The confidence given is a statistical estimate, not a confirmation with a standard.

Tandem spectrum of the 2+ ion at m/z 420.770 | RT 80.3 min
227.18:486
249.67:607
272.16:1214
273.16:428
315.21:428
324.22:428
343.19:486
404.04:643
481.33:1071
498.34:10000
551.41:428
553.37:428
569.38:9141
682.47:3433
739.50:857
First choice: TGIAPLLR [fairly confident, 90%]
Molecular formula: C38H69N11O10
Theoretical neutral mass: 839.5229 Da
Explained intensity: 84%
Cleavages seen: 4 of 7
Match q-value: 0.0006
Observed mass: 839.525 Da
Fragment annotation: y4^2 249.67 | b3 272.16 | y4 498.34 | y5 569.38 | y6 682.47 | y7 739.50

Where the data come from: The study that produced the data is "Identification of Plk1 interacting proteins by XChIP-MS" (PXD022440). Sample origin: Xenopus laevis. The study asks which chromatin-bound and nuclear proteins interact with Polo-like kinase 1 during unperturbed DNA replication in Xenopus egg extracts. Sperm nuclei replicated in extract for 15 or 60 minutes were cross-linked, their chromatin was sheared, and it was immunoprecipitated with anti-Plk1 or pre-immune control serum before shotgun proteomics. Formaldehyde cross-linked nuclei, sonication, immunoprecipitation with anti-Plk1 or pre-immune serum on protein A Sepharose, short SDS-PAGE, in-gel trypsin digestion; nanoRSLC C18 75 cm, 180 min gradient, TripleTOF 4600, DDA top 20 CID. Sample conditions: material: chromatin immunoprecipitate from sperm nuclei replicated in egg extract; extract: formaldehyde cross-linked chromatin immunoprecipitation, in-gel tryptic digest. The peptides come from proteins digested with trypsin. Acquired on TripleTOF 4600.